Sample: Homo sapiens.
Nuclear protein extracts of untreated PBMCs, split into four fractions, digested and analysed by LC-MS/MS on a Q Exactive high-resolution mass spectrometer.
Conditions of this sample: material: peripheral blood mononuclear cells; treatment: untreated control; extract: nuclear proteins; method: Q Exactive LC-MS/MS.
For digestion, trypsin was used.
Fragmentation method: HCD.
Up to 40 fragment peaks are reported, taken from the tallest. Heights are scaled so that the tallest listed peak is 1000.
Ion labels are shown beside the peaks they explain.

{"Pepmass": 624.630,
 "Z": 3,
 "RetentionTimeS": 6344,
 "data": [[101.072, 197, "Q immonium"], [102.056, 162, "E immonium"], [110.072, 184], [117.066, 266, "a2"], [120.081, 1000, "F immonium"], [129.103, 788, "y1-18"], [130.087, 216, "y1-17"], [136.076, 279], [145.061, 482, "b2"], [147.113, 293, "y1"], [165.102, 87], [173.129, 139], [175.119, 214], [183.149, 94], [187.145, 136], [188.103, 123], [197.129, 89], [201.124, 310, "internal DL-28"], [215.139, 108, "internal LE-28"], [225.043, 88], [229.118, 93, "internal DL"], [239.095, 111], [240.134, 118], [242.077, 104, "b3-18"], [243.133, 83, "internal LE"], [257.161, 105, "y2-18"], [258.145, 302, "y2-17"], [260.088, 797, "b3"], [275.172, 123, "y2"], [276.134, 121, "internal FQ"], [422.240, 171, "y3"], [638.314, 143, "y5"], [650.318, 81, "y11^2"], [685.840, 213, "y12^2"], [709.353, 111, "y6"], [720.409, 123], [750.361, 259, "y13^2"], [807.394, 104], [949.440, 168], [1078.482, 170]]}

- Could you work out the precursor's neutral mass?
  Taking the proton mass 1.00728 off the m/z and then multiplying by 3 gives 1870.868 Da.

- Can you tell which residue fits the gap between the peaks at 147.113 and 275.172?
  The gap amounts to 128.059; the matching residue is glutamine (Q) at residue mass 128.059.

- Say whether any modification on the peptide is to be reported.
  No.

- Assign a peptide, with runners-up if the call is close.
  SGDLEAARESFASEFQK (very high, 99%)